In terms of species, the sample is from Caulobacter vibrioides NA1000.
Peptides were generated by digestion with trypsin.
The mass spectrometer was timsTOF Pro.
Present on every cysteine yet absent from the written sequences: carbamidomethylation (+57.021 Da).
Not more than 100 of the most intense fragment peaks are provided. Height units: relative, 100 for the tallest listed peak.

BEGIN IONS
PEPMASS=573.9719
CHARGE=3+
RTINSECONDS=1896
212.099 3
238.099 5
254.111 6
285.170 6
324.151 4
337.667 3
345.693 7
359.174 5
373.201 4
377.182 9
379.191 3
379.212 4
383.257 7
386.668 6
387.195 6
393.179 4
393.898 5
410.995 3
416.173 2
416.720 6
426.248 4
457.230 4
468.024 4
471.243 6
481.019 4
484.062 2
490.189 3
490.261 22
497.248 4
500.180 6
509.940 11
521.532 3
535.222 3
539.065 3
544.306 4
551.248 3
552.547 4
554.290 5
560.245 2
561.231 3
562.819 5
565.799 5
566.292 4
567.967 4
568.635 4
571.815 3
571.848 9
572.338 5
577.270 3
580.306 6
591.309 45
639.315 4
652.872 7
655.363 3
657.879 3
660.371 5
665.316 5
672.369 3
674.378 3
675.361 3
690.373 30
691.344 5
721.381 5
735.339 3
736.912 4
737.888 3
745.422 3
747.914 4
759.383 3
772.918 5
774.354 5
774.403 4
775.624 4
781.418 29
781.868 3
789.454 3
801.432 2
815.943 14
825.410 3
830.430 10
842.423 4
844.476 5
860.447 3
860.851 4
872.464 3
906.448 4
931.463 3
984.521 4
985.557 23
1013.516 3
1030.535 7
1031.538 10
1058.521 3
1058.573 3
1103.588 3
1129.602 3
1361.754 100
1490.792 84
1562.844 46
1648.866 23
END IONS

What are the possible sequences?
ASAEGYRPVVVTLSDR 99%

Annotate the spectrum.
377.182 [y3], 490.261 [y4], 591.309 [y5], 690.373 [y6], 345.693 [y6++], 789.454 [y7], 985.557 [y9], 652.872 [y11++], 1361.754 [y12], 1490.792 [y13], 781.418 [y14++], 1648.866 [y15], 416.173 [b5], 735.339 [b7], 931.463 [b9], 1030.535 [b10], 1129.602 [b11], 672.369 [b13++], 562.819 [y10-NH3++], 772.918 [y14-NH3++], 815.943 [y15-H2O++], 561.231 [b6-H2O], 457.230 [b9-H2O++], 1013.516 [b10-NH3], 567.967 [precursor-H2O+++]

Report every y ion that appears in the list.
y3, y4, y5, y6, y7, y9, y11, y12, y13, y14 and y15.